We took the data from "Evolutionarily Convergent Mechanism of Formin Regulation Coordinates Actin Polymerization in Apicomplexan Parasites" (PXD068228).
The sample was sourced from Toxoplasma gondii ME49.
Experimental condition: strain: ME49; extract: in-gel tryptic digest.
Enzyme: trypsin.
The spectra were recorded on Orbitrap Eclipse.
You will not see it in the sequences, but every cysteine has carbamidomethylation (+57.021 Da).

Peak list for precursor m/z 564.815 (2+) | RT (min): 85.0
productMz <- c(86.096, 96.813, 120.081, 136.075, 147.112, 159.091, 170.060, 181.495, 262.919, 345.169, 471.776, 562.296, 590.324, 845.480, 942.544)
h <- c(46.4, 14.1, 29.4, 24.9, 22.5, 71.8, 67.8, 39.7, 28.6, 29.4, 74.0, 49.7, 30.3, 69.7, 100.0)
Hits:
#1 WPGLLWQTK - confident
Modifications: none | Cleavages seen: 4 of 8 | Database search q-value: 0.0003
Fragment annotation: 86.096 L/I immonium, 147.112 y1+, 159.091 W immonium, 471.776 y8++, 562.296 y4+, 845.480 y7+, 942.544 y8+